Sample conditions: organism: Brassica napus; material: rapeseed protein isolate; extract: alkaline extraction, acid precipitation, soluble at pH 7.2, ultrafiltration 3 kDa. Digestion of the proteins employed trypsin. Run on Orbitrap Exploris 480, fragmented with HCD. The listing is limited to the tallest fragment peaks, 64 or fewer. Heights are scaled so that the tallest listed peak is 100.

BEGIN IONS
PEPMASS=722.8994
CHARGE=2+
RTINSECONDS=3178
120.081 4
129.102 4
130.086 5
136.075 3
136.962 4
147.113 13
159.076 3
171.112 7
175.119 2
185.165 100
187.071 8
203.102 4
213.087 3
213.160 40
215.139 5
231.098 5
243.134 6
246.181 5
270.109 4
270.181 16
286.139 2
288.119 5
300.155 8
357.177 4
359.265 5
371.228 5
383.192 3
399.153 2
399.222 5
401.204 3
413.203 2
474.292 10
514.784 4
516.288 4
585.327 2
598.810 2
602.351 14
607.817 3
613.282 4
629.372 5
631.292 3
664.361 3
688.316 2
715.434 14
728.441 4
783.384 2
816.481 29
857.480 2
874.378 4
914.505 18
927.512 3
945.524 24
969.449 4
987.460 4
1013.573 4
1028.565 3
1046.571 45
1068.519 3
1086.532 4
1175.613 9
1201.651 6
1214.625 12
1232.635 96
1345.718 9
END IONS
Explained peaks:
ion	m/z
y1	147.113
y2	246.181
y3	359.265
y4	474.292
y5	602.351
y6	715.434
y7	816.481
y8	945.524
y9	1046.571
y10	1175.613
y11	1232.635
y12	1345.718
b2	213.160
b3	270.181
b4	399.222
b10	1086.532
y1-H2O	129.102
y1-NH3	130.086
y5-NH3	585.327
y8-H2O	927.512
y9-H2O	1028.565
y9-H2O++	514.784
y11-H2O	1214.625
y11-H2O++	607.817
y12-H2O++	664.361
b10-H2O	1068.519
a2	185.165
a4	371.228
internal GE-CO	159.076
internal LG	171.112
internal GE	187.071
internal ET-CO	203.102
internal ET-H2O	213.087
internal TL	215.139
internal ET	231.098
internal GET-H2O	270.109
internal GET	288.119
internal LGE	300.155
internal LQD	357.177
internal LGET	401.204
Call: VLGETETLQDLVK
Reliability: 0.99
Molecular formula: C63H109N15O23
Error: +1.5 ppm
Explained intensity: 85%
Cleavages seen: 12 of 12
Source protein: (rape) hypothetical protein (BnaA05g15190D, A0A078I2U5)
Position in protein: 173-185
Protein's organism: Brassica napus
Observed mass: 1443.784 Da
Residues whose order the peaks leave open: none
Apparently also in the isolation window: IESTVGEVLGNIGR, 2+, precursor 722.39. Ions: y1 175.119, b2 243.134, y5 516.288, y6 629.372, y7 728.441, y8 857.480, y9 914.505, y10 1013.573, y12 1201.651